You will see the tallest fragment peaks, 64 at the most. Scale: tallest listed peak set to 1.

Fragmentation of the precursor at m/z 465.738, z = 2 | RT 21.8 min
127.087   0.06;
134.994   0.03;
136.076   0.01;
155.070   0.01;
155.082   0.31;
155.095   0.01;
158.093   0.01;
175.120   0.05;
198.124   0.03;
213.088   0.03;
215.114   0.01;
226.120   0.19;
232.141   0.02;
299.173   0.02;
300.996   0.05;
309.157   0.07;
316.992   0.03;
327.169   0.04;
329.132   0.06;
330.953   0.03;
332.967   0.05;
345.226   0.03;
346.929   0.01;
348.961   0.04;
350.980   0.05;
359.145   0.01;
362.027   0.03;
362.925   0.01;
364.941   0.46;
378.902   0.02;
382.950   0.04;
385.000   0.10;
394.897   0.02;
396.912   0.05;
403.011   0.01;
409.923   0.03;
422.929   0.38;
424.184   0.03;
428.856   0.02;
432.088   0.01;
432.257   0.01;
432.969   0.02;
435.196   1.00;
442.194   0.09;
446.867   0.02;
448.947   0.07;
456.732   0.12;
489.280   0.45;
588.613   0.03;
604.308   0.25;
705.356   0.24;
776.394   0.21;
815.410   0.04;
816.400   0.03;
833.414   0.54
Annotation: 175.12 y1, 232.14 y2, 345.23 y3, 432.26 y4, 489.28 y5, 604.31 y6, 705.36 y7, 776.39 y8, 833.41 y9, 155.08 b2, 226.12 b3, 327.17 b4, 442.19 b5, 158.09 y1-NH3, 215.11 y2-NH3, 815.41 y9-H2O, 309.16 b4-H2O, 424.18 b5-H2O, 127.09 a2, 198.12 a3, 299.17 a4, 456.73 prec-H2O^2
Best match: PGATN[Deamidated]GSLGR
Estimated confidence: secure
PTMs: deamidation on N5
Molecular formula: C37H63N13O15
Intensity explained: 50%
Backbone bonds with an ion: 9 of 9
From protein: Epidermal growth factor receptor kinase substrate 8-like protein 2 (EPS8L2, Q9H6S3)
Residues: 11-20
Order not fixed by the main ion series: none

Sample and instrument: The biological source of the sample is Homo sapiens. Fragment ions were generated by HCD.